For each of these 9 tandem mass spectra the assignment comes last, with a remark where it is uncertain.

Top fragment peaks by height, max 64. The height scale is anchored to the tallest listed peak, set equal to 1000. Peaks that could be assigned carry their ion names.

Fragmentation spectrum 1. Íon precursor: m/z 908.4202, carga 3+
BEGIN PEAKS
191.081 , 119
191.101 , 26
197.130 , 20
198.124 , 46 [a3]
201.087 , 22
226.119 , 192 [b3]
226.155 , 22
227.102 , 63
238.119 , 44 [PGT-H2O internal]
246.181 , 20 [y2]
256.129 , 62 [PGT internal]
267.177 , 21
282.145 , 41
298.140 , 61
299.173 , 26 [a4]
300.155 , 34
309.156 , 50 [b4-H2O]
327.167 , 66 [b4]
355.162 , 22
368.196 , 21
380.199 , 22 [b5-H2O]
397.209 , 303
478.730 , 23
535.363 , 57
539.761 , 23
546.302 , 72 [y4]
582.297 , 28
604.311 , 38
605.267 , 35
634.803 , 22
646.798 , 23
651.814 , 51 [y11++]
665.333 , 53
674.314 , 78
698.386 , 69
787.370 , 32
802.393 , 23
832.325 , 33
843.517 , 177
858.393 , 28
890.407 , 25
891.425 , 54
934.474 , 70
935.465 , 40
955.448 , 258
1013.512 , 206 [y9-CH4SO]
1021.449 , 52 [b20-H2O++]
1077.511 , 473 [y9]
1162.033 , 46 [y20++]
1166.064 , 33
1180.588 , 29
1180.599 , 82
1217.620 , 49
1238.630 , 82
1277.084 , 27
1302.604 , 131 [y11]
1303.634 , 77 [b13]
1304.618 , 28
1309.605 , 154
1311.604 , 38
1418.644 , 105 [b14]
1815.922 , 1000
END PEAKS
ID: APGTAYDDDVLGKDPQPATM(ox)DHYVK selected as M+3
Probability: 0.90
Calculated monoisotopic mass: 2719.2436 Da
Protein's organism: Streptomyces rimosus
Residues the ladder does not order: A1-G3, Y6-K13, P15-Q16, P17-D21, H22-Y23, V24-K25

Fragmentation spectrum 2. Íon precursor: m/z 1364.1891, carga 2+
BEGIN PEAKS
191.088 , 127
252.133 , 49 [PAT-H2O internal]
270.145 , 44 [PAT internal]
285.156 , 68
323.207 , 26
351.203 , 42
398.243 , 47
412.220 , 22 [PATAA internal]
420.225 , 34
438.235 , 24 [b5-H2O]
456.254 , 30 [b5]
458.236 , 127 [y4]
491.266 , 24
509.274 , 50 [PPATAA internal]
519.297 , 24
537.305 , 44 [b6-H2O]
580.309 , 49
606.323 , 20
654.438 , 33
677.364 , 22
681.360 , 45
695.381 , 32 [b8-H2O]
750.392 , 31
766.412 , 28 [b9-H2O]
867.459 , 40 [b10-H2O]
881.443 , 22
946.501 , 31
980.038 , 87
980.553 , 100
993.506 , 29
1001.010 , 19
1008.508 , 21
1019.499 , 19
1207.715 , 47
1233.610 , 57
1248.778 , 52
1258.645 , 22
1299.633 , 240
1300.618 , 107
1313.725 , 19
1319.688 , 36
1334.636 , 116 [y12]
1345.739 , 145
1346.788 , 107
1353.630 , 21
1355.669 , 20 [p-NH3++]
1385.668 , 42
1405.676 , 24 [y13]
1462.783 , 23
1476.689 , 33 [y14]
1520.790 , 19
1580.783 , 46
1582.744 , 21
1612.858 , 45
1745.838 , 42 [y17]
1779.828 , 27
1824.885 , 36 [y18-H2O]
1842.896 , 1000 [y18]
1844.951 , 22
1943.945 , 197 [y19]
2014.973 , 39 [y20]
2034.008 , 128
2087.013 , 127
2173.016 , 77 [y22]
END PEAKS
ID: SVPATVSAATPPATAAPYETSIADAPDR
Probability: 0.90
Calculated monoisotopic mass: 2726.3399 Da
Protein's organism: Streptomyces rimosus
Residues the ladder does not order: S1-T5, S7-A8, P12-T14, P17-D24, A25-R28

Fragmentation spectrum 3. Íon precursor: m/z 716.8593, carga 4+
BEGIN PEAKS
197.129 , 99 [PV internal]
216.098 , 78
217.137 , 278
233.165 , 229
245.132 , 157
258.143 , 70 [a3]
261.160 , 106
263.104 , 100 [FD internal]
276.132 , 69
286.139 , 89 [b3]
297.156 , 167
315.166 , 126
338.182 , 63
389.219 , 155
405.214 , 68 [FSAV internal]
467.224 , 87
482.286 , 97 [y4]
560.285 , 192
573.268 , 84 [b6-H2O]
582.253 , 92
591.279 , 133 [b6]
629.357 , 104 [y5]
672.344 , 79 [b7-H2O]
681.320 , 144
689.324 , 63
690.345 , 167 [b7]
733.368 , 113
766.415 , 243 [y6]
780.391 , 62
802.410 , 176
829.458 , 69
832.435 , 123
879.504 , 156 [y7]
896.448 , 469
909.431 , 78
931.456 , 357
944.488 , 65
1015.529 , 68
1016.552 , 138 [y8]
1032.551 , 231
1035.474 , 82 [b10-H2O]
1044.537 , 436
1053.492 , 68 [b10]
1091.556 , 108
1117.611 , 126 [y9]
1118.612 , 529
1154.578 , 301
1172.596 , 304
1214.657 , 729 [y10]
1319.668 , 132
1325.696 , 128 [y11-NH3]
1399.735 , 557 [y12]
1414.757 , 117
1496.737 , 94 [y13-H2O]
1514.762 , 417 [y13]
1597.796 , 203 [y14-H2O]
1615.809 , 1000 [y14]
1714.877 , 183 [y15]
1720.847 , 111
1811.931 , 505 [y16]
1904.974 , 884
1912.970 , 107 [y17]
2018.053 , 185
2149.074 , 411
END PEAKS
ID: VGEFSAVFDTPVTN(deam)GQPTHLHFHVAR
Probability: 0.98
Calculated monoisotopic mass: 2863.4042 Da
Protein's organism: Streptomyces rimosus
Residues the ladder does not order: V1-E3, F4-A6, F8-D9, G15-Q16, H23-R26

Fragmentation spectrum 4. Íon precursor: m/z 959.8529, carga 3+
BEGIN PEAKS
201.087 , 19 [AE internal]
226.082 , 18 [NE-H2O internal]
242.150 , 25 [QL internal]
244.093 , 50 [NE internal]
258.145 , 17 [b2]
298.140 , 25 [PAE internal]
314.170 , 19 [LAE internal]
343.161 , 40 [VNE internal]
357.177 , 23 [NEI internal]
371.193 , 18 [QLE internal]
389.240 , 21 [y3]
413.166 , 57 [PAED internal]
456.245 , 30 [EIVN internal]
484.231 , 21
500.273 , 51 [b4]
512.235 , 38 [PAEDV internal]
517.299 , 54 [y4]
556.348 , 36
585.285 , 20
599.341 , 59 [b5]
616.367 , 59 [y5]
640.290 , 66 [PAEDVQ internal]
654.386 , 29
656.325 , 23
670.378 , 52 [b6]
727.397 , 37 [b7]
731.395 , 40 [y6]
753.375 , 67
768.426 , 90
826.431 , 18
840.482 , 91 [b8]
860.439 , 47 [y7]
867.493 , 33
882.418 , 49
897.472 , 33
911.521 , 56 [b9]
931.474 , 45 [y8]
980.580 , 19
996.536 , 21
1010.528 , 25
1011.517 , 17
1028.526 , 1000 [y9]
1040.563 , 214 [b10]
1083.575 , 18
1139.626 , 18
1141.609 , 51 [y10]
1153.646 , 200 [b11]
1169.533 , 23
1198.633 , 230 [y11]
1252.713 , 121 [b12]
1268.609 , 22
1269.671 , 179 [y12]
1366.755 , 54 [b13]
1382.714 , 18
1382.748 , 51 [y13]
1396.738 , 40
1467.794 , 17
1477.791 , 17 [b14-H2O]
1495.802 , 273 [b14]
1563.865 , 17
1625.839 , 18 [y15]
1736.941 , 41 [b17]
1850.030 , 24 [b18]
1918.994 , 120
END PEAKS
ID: KEEIVAGLAEIVNEIAGIPAEDVQLEK
Probability: 0.99
Calculated monoisotopic mass: 2876.5383 Da
Protein's organism: Streptomyces rimosus
Residues the ladder does not order: K1-E2, E3-I4, L25-K27

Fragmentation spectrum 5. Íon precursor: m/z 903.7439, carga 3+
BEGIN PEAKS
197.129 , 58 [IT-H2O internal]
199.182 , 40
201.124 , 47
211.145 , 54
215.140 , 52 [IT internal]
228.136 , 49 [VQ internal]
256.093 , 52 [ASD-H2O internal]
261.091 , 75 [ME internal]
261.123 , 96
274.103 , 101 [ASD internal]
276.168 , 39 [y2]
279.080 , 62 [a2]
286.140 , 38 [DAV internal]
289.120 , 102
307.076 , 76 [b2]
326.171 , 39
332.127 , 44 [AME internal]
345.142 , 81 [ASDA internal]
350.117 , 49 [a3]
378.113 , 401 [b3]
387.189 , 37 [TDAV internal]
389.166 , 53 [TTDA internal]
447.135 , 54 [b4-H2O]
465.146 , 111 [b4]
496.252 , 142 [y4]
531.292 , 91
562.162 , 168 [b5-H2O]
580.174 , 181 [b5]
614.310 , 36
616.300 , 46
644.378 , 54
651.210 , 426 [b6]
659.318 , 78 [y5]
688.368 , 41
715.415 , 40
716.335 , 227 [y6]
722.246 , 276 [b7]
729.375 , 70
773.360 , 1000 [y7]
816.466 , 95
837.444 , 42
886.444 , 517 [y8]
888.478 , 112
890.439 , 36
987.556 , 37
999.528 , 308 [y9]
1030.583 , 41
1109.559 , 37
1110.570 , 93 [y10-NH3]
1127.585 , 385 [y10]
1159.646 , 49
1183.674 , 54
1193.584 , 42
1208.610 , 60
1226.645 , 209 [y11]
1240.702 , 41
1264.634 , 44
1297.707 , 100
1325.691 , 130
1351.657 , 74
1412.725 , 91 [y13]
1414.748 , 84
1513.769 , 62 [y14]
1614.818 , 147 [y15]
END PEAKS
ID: C(pyrocam)YASDAAMEITTDAVQLLGGYGYTR
Probability: 0.75
Could also be: anything else (0.25)

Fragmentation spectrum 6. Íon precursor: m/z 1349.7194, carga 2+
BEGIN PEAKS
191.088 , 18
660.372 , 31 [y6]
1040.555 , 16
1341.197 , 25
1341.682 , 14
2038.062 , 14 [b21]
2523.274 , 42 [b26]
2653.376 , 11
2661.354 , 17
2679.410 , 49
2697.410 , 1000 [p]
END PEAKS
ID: AHGAGIVVEGGRPVGVVTEHDLTGVDR selected as M+1
Probability: 0.60
Could also be: anything else (0.40)

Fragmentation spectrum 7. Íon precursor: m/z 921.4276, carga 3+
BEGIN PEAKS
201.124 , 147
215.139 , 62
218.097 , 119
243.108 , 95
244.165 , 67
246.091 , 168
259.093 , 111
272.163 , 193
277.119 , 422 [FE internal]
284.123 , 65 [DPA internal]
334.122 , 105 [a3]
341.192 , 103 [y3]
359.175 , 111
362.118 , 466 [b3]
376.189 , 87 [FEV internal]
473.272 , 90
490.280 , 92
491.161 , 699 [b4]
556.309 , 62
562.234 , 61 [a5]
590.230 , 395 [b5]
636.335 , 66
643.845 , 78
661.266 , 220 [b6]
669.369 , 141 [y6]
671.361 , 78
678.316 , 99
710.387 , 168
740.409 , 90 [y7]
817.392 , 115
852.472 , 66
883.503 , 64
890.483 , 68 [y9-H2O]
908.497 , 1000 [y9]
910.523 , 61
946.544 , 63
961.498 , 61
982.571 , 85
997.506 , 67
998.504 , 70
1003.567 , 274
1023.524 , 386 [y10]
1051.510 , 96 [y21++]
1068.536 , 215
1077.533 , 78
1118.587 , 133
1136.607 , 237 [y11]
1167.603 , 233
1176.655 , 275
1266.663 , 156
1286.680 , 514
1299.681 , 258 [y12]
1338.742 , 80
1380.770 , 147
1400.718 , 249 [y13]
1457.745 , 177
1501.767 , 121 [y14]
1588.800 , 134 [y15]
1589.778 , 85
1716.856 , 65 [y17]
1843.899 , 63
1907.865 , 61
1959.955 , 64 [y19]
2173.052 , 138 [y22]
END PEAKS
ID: C(pyrocam)AFEVAAADQGASTTYLDPAASQIGHK
Probability: 0.70
Could also be: anything else (0.30)

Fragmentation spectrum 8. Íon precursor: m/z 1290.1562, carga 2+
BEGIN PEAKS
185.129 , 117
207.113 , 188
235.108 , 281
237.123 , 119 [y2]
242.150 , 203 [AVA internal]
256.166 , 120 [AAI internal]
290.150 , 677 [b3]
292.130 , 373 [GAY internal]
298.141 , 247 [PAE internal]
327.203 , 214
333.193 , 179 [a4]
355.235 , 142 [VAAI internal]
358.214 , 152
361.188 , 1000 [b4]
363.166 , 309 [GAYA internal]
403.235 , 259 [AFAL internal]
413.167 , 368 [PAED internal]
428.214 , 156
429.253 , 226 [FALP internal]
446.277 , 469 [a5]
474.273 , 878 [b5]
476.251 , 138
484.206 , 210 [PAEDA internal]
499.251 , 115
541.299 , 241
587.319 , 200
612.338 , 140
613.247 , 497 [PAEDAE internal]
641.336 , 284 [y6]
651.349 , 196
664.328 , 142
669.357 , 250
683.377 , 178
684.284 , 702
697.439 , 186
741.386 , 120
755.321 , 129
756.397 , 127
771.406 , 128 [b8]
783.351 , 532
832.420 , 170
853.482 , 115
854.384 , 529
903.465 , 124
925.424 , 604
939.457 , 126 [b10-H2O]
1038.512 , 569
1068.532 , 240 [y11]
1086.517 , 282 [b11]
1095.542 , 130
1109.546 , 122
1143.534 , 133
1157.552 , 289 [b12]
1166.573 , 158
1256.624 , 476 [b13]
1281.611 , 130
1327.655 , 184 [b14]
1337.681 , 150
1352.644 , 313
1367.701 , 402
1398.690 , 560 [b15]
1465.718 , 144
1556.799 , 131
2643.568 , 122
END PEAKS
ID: AAFALPAEDAEAVAAIGEGALLGAYAF
Probability: 0.90
Calculated monoisotopic mass: 2578.2955 Da
Protein's organism: Streptomyces rimosus
Residues the ladder does not order: A1-F3, P6-E8, D9-E11, G17-L21, L22-Y25, A26-F27

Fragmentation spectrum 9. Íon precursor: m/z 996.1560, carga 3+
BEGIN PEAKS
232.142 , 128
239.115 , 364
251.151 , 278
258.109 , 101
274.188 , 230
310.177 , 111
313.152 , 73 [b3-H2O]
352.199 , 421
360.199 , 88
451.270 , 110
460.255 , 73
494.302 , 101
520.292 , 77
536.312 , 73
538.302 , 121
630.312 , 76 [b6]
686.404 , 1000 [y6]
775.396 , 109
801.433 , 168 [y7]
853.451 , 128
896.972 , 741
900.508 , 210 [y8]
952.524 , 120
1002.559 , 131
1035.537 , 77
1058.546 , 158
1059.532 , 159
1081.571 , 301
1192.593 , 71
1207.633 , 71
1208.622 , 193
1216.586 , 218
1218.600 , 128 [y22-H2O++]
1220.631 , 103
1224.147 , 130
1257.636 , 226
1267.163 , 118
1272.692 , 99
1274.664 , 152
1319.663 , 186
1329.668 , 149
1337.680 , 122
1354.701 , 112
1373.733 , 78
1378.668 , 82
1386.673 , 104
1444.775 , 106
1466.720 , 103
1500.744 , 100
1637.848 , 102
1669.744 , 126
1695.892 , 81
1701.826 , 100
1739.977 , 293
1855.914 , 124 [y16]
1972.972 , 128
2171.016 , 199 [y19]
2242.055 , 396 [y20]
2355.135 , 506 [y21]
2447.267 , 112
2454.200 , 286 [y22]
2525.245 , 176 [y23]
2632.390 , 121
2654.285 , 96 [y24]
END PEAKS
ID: TTQEAVLAAEDRDFYSESAVDPVAMLR selected as M+2
Probability: 0.90
Calculated monoisotopic mass: 2983.4233 Da
Protein's organism: Streptomyces rimosus
Residues the ladder does not order: T1-Q3, A9-D11, R12-A19, P22-R27

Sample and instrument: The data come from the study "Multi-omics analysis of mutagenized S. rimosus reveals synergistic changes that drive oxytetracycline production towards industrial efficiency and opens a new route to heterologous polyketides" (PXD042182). Organism of origin: Streptomyces rimosus subsp. rimosus. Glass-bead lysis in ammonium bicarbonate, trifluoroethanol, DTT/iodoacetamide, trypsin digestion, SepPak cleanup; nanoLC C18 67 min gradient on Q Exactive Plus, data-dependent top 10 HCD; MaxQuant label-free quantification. The sample was digested using trypsin. Peaks come from MaxQuant's processed lists, in which most multiply charged fragments are given as 1+.